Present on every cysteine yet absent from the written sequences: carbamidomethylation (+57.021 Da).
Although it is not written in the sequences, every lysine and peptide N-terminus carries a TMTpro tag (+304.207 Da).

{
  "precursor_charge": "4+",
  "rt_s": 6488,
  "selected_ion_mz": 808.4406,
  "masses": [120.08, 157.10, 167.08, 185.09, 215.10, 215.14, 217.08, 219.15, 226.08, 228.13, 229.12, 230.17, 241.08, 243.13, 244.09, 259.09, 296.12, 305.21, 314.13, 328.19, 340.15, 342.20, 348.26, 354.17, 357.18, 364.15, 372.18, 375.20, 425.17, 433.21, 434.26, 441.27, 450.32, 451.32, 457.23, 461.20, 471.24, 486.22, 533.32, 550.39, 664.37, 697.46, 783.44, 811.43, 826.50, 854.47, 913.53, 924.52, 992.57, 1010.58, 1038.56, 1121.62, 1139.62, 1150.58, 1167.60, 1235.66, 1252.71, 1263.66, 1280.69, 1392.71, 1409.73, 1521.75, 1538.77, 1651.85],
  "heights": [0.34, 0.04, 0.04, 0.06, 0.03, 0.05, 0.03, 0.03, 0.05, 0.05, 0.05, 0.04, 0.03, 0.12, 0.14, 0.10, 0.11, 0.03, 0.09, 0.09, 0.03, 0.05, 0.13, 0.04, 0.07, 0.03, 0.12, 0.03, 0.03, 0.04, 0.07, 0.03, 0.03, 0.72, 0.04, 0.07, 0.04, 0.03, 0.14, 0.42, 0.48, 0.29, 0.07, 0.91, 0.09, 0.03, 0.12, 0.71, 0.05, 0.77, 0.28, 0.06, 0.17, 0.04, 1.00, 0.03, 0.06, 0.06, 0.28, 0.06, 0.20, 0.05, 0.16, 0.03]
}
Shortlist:
- EVMFLNELEEILDVIEPSEFVK (99%)
Modifications: only the fixed ones | Elemental formula: C136[13C]14H238N26[15N]4O45S | Mass error: +0.1 ppm | Share of listed intensity explained: 96% | Stretches of unproven order: L12-V14
Peaks accounted for: 451.32 = y(1) | 550.39 = y(2) | 697.46 = y(3) | 826.50 = y(4) | 913.53 = y(5) | 1010.58 = y(6) | 1139.62 = y(7) | 1252.71 = y(8) | 434.26 = b(1) | 533.32 = b(2) | 664.37 = b(3) | 811.43 = b(4) | 924.52 = b(5) | 1038.56 = b(6) | 1167.60 = b(7) | 1280.69 = b(8) | 1409.73 = b(9) | 1538.77 = b(10) | 1651.85 = b(11) | 992.57 = y(6)-H2O | 1121.62 = y(7)-H2O | 1150.58 = b(7)-NH3 | 1263.66 = b(8)-NH3 | 1392.71 = b(9)-NH3 | 1521.75 = b(10)-NH3 | 783.44 = a(4) | 157.10 = internal PS-CO | 167.08 = internal PS-H2O | 185.09 = internal PS | 215.10 = internal DV | 215.14 = internal EL-CO | 217.08 = internal SE | 226.08 = internal NE-H2O | 228.13 = internal LN | 229.12 = internal LD | 241.08 = internal EE-H2O | 243.13 = internal EL | 244.09 = internal NE | 259.09 = internal EE | 296.12 = internal EPS-H2O | 314.13 = internal EPS | 328.19 = internal LDV | 342.20 = internal ILD | 354.17 = internal ELE-H2O | 357.18 = internal LNE | 364.15 = internal SEF | 372.18 = internal ELE | 375.20 = internal FLN | 441.27 = internal ILDV | 457.23 = internal DVIE | 461.20 = internal PSEF | 471.24 = internal EILD | 486.22 = internal NELE | 120.08 = immonium F | 305.21 = whole tag

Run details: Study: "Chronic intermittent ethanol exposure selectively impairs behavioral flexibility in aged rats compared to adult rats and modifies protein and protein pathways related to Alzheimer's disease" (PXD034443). The sample originates from Rattus norvegicus. Conditions of this sample: material: hippocampus; time: young adult (8 weeks old at start); tmt mix: ethanol gavage and water gavage rats; fraction: 24. Protease: trypsin. Instrument: Q Exactive HF.